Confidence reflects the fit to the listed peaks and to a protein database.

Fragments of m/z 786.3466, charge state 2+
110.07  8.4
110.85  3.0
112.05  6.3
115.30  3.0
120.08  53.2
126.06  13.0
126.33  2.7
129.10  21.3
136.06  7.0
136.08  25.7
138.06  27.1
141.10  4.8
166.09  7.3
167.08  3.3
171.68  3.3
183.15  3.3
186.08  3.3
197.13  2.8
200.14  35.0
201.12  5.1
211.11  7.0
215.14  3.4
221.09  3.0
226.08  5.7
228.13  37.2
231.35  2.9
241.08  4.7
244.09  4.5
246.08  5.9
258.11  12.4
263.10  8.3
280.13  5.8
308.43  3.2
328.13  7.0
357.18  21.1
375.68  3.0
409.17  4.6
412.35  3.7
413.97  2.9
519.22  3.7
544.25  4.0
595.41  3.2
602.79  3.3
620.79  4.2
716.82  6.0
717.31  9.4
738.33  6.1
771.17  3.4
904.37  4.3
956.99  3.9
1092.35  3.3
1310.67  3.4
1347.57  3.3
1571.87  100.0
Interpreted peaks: 166.09 -> y1, 280.13 -> y2, 409.17 -> y3, 228.13 -> b2, 357.18 -> b3, 263.10 -> y2-NH3, 519.22 -> y4-H2O, 211.11 -> b2-NH3, 904.37 -> b8-H2O, 200.14 -> a2, 120.08 -> immonium F, 136.08 -> immonium Y
Peptide candidates:
1) NLEADYDTLQENF (90%)
PTMs: none
Formula: C68H98N16O27
Calculated mass: 1570.6787 Da
Error: -0.1 ppm
Backbone bonds with an ion: 5 of 12
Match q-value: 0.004
Observed mass: 1570.679 Da
Peptide ends: one end was not made by the enzyme

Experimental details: Sample source (organism): Exaiptasia diaphana. Experimental condition: material: whole anemones; extract: TiO2 phosphopeptide enrichment after high pH fractionation. Enzymatic digestion was performed using trypsin. Fragment m/z values are singly charged equivalents where a charge could be assigned, and as recorded otherwise.